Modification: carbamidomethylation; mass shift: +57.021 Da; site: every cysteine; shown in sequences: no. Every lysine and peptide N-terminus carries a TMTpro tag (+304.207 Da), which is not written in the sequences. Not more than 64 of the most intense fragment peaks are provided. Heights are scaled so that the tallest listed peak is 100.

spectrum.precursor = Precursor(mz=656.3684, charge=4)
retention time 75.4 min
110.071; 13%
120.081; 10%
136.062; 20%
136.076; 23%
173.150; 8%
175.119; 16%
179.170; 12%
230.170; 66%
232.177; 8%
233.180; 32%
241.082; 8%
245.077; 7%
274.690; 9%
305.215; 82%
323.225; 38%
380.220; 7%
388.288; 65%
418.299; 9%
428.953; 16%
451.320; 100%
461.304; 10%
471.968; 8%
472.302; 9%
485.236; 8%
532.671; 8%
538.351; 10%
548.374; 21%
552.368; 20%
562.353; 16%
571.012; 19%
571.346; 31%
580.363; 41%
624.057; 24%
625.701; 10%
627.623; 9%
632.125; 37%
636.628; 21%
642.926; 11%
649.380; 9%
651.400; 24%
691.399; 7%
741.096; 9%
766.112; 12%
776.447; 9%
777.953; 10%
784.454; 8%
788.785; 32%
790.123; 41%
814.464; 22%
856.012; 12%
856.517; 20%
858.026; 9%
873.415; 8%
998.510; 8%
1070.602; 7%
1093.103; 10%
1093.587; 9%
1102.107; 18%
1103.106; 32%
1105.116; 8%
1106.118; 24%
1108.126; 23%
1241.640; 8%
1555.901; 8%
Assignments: 451.320: y1, 580.363: y2, 651.400: y3, 814.464: y4, 642.926: b3++, 428.953: b3+++, 471.968: b4+++, 562.353: y2-H2O, 998.510: y6-H3PO4, 856.012: b7-H3PO4++, 136.076: Y immonium, 305.215: cleaved tag, 472.302: b4+++ iso1, 856.517: b7-H3PO4++ iso1
Likeliest peptide: KKDELS(+79.97)DYAEK (near certain, 99%)
PTMs: phosphorylation on S6; Calculated mass: 2621.4460 Da; Precursor error: -0.6 ppm; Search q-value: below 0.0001; Protein: Transcriptional regulator ATRX (ATRX, P46100); Location: 1056-1066; Organism: Homo sapiens; Measured neutral mass: 2621.444 Da; Residues whose order the peaks leave open: K1-D3, L5-D7

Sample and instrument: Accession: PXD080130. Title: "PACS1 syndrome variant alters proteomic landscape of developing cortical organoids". Species of origin: Homo sapiens. Conditions of this sample: material: cortical organoids. Protein digestion was performed with trypsin. Instrument: Orbitrap Fusion Lumos; fragmentation: HCD.